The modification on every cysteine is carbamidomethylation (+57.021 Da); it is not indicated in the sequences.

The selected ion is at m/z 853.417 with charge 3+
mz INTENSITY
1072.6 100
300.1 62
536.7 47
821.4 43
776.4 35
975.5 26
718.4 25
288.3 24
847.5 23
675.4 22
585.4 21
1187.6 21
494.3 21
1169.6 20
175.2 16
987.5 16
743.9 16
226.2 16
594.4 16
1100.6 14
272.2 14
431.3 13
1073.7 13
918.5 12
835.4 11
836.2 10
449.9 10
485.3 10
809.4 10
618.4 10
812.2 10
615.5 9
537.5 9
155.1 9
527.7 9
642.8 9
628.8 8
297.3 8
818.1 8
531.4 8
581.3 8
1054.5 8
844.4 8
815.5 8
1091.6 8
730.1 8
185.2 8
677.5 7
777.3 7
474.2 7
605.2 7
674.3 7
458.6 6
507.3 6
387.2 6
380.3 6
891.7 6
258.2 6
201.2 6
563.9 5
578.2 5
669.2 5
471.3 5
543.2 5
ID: VETHNHPTAISPW[Oxidation]PGAATGSGGEIR
Estimated probability: 75%
Peak annotations:
m/z 175.2: y1
m/z 201.2: a2
m/z 288.3: y2
m/z 474.2: y4
m/z 494.3: b9++
m/z 531.4: y5
m/z 536.7: y12++
m/z 581.3: b5
m/z 594.4: b11++
m/z 618.4: y6
m/z 628.8: y13-H2O++ or b18+++
m/z 642.8: b12++
m/z 675.4: y7
m/z 677.5: y14-H2O++
m/z 718.4: b6
m/z 730.1: y15++
m/z 743.9: b13++ or y22+++
m/z 776.4: y8
m/z 777.3: y8 13C
m/z 815.5: b7
m/z 847.5: y9
m/z 918.5: y10
m/z 975.5: y11
m/z 987.5: b9
m/z 1054.5: y12-H2O
m/z 1072.6: y12
m/z 1073.7: y12 13C
m/z 1100.6: b10
m/z 1169.6: b11-H2O
m/z 1187.6: b11

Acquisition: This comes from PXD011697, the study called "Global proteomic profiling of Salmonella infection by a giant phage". Recorded for this sample: organism: Salmonella enterica serovar Typhimurium; material: cells; medium: M9CA medium with glucose. Peptides were generated by digestion with trypsin. Acquired on Orbitrap Fusion Lumos. The fragment scans are low resolution (about ±0.5 m/z).